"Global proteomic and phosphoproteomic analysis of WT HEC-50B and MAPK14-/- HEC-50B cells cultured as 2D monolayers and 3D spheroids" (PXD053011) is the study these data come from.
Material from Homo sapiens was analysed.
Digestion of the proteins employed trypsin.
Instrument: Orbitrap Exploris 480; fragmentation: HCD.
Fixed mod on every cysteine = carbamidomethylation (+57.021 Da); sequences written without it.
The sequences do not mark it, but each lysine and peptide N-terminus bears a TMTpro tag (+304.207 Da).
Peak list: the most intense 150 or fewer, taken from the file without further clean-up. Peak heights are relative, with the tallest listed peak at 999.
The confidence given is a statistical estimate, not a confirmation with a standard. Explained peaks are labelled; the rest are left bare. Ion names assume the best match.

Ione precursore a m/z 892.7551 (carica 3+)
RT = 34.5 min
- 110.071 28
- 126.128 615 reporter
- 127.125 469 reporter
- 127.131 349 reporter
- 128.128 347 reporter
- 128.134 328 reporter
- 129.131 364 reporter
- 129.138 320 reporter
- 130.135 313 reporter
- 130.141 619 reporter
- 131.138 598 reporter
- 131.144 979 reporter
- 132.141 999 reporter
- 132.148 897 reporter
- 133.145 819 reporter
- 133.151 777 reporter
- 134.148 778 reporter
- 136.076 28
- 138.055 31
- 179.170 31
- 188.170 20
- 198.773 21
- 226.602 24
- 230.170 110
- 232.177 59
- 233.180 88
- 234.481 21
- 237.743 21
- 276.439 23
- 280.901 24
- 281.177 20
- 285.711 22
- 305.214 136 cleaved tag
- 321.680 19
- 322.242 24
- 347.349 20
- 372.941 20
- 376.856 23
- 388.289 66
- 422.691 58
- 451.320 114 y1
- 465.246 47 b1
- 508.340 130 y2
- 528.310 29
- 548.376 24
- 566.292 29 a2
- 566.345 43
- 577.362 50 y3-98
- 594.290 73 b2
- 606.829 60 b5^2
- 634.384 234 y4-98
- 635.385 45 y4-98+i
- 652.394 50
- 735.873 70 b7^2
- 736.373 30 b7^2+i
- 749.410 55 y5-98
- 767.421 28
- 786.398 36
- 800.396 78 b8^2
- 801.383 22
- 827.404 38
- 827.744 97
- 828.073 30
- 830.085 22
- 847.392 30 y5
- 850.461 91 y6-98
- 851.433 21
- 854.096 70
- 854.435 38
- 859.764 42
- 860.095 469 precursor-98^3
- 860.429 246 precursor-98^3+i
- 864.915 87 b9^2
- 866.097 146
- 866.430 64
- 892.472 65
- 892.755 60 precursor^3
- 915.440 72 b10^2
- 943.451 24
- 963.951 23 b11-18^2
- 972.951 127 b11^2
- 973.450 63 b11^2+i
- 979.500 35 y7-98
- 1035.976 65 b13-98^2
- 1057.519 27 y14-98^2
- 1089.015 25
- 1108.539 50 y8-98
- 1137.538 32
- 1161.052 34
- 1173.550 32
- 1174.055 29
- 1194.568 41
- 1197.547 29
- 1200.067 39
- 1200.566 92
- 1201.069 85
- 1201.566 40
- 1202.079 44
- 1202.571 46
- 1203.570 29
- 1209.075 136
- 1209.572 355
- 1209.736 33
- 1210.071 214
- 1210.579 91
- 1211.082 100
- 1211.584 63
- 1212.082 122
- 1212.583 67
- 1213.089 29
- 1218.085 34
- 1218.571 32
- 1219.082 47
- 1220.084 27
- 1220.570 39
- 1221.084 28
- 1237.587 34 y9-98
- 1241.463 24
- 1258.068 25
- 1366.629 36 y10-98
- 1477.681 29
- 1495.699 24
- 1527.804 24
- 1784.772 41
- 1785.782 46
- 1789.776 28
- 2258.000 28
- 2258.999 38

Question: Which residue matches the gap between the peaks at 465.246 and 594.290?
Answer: Peak-to-peak difference 129.044; matches glutamate (E), residue mass 129.043.

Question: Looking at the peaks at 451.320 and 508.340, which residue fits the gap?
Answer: gap=57.020; residue=glycine (G); residue mass=57.021

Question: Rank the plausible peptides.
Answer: CEGKEEEEETDGS(+79.97)GK, 98%

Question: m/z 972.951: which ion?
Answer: What appears at m/z 972.951 is b11^2, namely the first 11 residues (CEGKEEEEETD), charge 2+.

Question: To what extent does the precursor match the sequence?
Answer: Computed m/z 892.7558, giving -0.8 ppm error.

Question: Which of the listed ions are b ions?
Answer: b1, b2, b5, b7, b8, b9, b10 and b11.

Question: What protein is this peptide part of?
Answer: Chromodomain-helicase-DNA-binding protein 7 (CHD7, Q9P2D1), residues 2187 to 2201.